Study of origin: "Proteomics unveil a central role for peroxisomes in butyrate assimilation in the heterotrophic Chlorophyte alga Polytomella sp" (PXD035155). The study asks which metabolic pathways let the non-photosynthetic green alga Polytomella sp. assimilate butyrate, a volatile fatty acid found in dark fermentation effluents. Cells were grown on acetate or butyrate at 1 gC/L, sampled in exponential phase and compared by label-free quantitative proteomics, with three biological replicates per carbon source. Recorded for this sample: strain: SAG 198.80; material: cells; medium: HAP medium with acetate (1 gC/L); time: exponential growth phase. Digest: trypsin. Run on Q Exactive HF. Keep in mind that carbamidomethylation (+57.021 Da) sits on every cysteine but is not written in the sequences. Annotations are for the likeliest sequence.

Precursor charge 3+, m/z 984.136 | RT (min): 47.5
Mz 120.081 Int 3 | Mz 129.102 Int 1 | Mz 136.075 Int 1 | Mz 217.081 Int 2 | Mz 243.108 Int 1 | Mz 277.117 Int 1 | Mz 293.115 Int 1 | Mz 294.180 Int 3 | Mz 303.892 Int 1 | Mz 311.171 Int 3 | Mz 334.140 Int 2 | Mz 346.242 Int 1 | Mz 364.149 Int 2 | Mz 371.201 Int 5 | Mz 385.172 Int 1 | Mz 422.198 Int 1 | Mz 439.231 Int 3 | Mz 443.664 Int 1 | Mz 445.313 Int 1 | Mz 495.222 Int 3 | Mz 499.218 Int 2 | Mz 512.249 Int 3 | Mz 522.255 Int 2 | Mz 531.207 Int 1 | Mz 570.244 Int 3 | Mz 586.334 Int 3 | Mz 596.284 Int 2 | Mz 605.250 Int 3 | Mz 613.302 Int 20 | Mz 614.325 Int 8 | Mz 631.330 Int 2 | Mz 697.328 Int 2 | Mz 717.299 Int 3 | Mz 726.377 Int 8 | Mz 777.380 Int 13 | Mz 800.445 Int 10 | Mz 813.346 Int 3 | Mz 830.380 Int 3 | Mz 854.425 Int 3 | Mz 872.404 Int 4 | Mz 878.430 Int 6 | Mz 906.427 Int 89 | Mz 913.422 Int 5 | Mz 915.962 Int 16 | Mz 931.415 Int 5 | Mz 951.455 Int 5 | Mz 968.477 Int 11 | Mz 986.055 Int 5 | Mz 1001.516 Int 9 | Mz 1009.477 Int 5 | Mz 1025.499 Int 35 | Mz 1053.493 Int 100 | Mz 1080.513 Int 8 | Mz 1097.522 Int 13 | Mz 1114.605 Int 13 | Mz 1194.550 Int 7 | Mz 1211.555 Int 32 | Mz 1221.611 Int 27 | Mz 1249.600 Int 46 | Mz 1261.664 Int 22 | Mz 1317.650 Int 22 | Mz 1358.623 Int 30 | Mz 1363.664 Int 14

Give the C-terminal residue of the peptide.
Lysine, written K.

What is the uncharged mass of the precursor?
2949.386 Da, calculated as (m/z − 1.00728) × 3.

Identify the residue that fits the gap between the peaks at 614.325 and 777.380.
Peak-to-peak difference 163.055; matches tyrosine (Y), residue mass 163.063.

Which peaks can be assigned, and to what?
y2: 294.180
y3: 512.249
y4: 613.302
y5: 726.377
y6: 854.425
y7: 968.477
y8: 1097.522
y9: 1211.555
y10: 1358.623
b3: 371.201
b6: 614.325
b7: 777.380
b8: 906.427
b9: 1053.493
b11: 1249.600
b12: 1363.664
y1-H2O: 129.102
y3-NH3: 495.222
y7-NH3: 951.455
y8-NH3: 1080.513
y9-NH3: 1194.550
b2-NH3^2: 120.081
a8: 878.430
a9: 1025.499
a11: 1221.611
internal NQ: 243.108
internal EF: 277.117
internal PVN: 311.171
Y immonium: 136.075

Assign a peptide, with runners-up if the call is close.
#1 RVDGSVYEFPVNQTFNENQITW(diox)FK (90%)